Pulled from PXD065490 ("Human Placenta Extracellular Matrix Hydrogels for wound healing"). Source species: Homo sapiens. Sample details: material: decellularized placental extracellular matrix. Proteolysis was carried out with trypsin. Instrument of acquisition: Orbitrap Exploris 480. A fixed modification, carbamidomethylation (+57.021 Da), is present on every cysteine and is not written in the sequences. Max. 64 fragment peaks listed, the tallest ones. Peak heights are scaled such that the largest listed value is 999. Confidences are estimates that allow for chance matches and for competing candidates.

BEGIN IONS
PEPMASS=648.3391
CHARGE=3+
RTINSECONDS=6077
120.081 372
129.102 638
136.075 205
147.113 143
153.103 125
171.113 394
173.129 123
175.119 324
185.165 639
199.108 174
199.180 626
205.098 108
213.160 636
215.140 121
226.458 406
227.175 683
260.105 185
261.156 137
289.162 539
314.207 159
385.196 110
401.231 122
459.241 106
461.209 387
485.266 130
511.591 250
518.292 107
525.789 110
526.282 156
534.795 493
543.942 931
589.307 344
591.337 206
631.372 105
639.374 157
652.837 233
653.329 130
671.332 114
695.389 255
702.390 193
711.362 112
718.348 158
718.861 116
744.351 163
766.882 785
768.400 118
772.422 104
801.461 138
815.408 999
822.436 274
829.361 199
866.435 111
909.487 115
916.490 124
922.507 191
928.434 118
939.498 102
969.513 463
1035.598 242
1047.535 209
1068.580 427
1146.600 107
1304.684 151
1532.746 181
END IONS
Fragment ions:
y1: 175.119
a2: 185.165
b2: 213.160
y2: 289.162
b3: 314.207
y7(2+): 401.231
y4: 461.209
y15(3+): 543.942
y5: 589.307
y12(2+): 652.837
y6: 702.390
y13(2+): 718.348
y14(2+): 766.882
y7: 801.461
y15(2+): 815.408
y8: 916.490
y9: 1047.535
y10: 1146.600
y14: 1532.746
Call: VLTPPMGTVMDVLKGDNR, 99%
Formula: C83H143N23O26S2
Precursor error: -3.2 ppm
Intensity explained: 42%
Bonds covered: 14 of 17
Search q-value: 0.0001
Source protein: Transforming growth factor-beta-induced protein ig-h3 (TGFBI, Q15582)
Position in protein: 497-514
Protein's organism: Homo sapiens
Precursor neutral mass: 1941.995 Da